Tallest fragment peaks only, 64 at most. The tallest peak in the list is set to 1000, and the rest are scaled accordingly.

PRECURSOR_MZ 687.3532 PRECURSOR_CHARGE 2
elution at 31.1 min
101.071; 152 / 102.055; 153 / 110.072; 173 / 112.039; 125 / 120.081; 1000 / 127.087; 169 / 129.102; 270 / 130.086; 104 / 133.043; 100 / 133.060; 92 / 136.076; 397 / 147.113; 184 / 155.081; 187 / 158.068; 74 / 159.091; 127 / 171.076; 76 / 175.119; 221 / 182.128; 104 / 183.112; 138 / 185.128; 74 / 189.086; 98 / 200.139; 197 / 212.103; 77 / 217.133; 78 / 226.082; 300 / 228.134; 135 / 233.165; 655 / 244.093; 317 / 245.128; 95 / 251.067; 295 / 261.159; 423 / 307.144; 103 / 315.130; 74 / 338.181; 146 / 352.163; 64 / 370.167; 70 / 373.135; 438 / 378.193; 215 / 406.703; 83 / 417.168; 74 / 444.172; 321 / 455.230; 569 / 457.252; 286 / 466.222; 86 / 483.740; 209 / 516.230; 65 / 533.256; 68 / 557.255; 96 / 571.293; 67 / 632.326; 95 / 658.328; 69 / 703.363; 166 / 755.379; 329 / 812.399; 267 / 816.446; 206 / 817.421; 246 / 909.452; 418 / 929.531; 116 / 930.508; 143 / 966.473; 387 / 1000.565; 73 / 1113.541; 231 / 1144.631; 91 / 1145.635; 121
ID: FLFGPGPSNPNAR
Reliability: 99%
Modifications: none | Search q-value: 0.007 | Residues whose order the peaks leave open: F1-L2, P10-A12
Marked peaks: 120.081 is imm F, 127.087 is int GP-CO, 155.081 is int GP, 175.119 is y1, 212.103 is int NP, 233.165 is a2, 261.159 is b2, 378.193 is y7²⁺, 406.703 is y8²⁺, 455.230 is y9²⁺, 457.252 is y4, 483.740 is y10²⁺, 571.293 is y5, 658.328 is y6, 755.379 is y7, 812.399 is y8, 909.452 is y9, 966.473 is y10, 1113.541 is y11

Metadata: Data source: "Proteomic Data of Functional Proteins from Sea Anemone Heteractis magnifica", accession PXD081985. Tissue lysed in urea buffer with protease inhibitors, 10 kDa ultrafiltration, TCEP reduction, iodoacetamide alkylation, acetone precipitation, trypsin digestion, C18 desalting; Easy-nanoLC 1200 with Q Exactive Plus, positive mode, HCD data-dependent acquisition. Sample conditions: organism: Heteractis magnifica; material: tentacle tissue. Digested with trypsin. Fragmentation mode: HCD.